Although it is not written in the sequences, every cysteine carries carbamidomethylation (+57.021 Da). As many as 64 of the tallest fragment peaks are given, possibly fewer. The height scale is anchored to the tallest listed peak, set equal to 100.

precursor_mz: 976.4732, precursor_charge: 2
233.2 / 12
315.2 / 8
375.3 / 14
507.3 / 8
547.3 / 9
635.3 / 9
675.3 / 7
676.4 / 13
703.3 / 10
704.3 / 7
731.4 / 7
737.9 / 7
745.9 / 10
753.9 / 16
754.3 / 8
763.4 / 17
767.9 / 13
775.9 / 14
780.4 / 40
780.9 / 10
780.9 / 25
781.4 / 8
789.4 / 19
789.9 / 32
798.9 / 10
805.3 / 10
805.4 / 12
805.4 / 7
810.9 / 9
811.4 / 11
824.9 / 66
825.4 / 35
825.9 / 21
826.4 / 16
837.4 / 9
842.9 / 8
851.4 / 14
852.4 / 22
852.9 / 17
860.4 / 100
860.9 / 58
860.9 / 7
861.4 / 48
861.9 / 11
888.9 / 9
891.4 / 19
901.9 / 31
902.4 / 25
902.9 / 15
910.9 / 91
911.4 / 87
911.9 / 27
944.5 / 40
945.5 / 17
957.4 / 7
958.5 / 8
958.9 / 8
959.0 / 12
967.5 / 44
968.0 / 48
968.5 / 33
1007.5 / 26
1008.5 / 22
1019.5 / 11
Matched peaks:
375.3,y4
547.3,y6
676.4,y7
805.4,y8
507.3,b4
635.3,b5
763.4,b6
891.4,b7
1019.5,b8
824.9,b14++
860.4,b15++
233.2,y2 or b2-H2O
910.9,b16++ or y16-H2O++
967.5,p-H2O++
Possible peptides:
1. LHQQQQQQQEETAAATL, 99%
Modified residues: none
Molecular formula: C80H130N26O31
Monoisotopic mass: 1950.9395 Da
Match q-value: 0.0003
Protein: Transcriptional activator protein Pur-alpha (PURA, Q00577)
Protein's organism: Homo sapiens
Measured neutral mass: 1950.932 Da

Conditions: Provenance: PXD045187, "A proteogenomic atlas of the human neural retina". Sample origin: Homo sapiens. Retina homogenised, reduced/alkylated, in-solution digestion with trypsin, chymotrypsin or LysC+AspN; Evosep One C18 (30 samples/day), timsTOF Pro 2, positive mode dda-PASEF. Sample conditions: material: neural retina; clinical group: healthy (no visual impairment). The protein sample was treated with chymotrypsin for digestion. The measurements were made on timsTOF Pro 2. Fragments were measured at unit resolution, so match them within 0.5 m/z.